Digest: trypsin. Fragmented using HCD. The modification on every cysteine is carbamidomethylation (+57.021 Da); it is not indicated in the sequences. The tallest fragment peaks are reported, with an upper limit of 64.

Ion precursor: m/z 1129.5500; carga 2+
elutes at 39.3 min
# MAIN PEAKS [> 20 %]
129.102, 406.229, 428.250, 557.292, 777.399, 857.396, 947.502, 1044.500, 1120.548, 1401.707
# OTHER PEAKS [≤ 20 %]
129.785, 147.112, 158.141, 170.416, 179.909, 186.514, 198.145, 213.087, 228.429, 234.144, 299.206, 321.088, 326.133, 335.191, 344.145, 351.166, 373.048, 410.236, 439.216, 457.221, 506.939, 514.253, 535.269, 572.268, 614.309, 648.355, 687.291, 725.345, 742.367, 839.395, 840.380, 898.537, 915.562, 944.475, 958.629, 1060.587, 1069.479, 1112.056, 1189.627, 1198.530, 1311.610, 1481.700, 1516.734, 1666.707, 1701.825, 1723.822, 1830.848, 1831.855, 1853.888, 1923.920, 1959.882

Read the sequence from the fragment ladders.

For the precursor at m/z 1129.5500 in charge state 2+, the neutral mass is 2257.085 Da.

The y ladder begins at 19.018 (water plus a proton) and is read from the C-terminus:
y1 147.112: +128.094 = K
y2 234.144: +87.032 = S
y3 335.191: +101.047 = T
y4 406.229: +71.038 = A
y5 535.269: +129.040 = E
y6 648.355: +113.086 = L/I
y7 777.399: +129.044 = E
y9 947.502: +170.103 = tentatively A + V, or G + L/I, order unknown
y10 1060.587: +113.085 = L/I
y11 1189.627: +129.040 = E
y13 1401.707: +212.080 = tentatively D + P, order unknown
y14 1516.734: +115.027 = D
y16 1701.825: +185.091 = tentatively A + N, or G + Q, order unknown
y17 1830.848: +129.023 = E
y18 1959.882: +129.034 = E
Intact peptide (MH+) less the final y ion: 298.21 = residues left unassigned

b ions: N-terminus first, starting mass one proton (1.007):
b(n) 299.206: +298.199 = residues left unassigned
b(n) 428.250: +129.044 = E
b(n) 557.292: +129.042 = E
b(n) 614.309: +57.017 = G
b(n) 742.367: +128.058 = Q
b(n) 857.396: +115.029 = D
b(n) 1069.479: +212.083 = tentatively D + P, order unknown
b(n) 1198.530: +129.051 = E
b(n) 1311.610: +113.080 = L/I
b(n) 1481.700: +170.090 = tentatively A + V, or G + L/I, order unknown
b(n) 1723.822: +242.122 = tentatively E + L/I, or K + N, order unknown
b(n) 1923.920: +200.098 = tentatively A + E, or L/I + S, or T + V, order unknown
What remains between the final b ion and the whole peptide (MH+, less water)? 316.16 = residues left unassigned

Partial sequence: (298.199 Da)EEGQD(212.083 Da)EL(170.090 Da)ELEATSK. I and L are not distinguished.

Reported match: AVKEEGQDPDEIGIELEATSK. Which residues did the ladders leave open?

298.199 Da is AVK, whose residues add up to 298.200.
212.083 Da is PD, whose residues add up to 212.080.
170.090 Da is GI, whose residues add up to 170.106.
Whole peptide: calculated 2257.096 Da, measured 2257.085.

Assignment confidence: 99%
Annotation: 147.112 y1 | 234.144 y2 | 335.191 y3 | 406.229 y4 | 535.269 y5 | 648.355 y6 | 777.399 y7 | 947.502 y9 | 1060.587 y10 | 1189.627 y11 | 1401.707 y13 | 1516.734 y14 | 1701.825 y16 | 1830.848 y17 | 1959.882 y18 | 1044.500 y19++ | 299.206 b3 | 428.250 b4 | 557.292 b5 | 614.309 b6 | 742.367 b7 | 857.396 b8 | 1069.479 b10 | 1198.530 b11 | 1311.610 b12 | 1481.700 b14 | 1723.822 b16 | 1923.920 b18 | 129.102 y1-H2O | 410.236 b4-H2O | 725.345 b7-NH3 | 839.395 b8-H2O | 840.380 b8-NH3 | 1120.548 precursor-H2O++ | 213.087 int(DP) | 1831.855 y17 isotope